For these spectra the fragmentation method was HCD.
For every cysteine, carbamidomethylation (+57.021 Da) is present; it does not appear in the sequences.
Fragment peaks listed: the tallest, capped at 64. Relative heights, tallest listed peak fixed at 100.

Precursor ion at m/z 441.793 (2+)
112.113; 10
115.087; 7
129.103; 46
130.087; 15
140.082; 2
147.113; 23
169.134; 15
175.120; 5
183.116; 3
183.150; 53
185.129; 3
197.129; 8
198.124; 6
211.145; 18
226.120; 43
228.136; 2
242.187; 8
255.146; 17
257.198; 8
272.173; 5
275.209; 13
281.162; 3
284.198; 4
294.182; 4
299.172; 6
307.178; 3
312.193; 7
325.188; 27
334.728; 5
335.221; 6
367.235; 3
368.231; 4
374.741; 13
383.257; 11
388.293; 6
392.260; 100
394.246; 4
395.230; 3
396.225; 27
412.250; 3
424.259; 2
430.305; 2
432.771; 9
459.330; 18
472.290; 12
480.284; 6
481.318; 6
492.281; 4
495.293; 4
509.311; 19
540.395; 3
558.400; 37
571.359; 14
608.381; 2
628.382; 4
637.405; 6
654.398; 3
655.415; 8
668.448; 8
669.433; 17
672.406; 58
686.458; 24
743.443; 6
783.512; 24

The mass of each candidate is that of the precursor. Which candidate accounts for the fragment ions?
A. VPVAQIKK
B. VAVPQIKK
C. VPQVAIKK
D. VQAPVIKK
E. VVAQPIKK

C: VPQVAIKK. b and y ions matched: 10 for A, 8 for B, 13 for C, 10 for D and 7 for E.

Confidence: 99%
Matched peaks: 147.113 y1 +K, 275.209 y2 +K, 388.293 y3 +I, 459.330 y4 +A, 558.400 y5 +V, 686.458 y6 +Q, 783.512 y7 +P, 392.260 y7(2+), 197.129 b2 +VP, 325.188 b3 +Q, 424.259 b4 +V, 495.293 b5 +A, 608.381 b6 +I, 129.103 y1-H2O, 130.087 y1-NH3, 257.198 y2-H2O, 669.433 y6-NH3, 335.221 y6-NH3(2+), 307.178 b3-H2O, 169.134 a2, 185.129 internal AI, 198.124 internal PQ-CO, 226.120 internal PQ, 228.136 internal QV, 242.187 internal IK, 284.198 internal VAI, 299.172 internal QVA, 396.225 internal PQVA, 509.311 internal PQVAI, 637.405 internal PQVAIK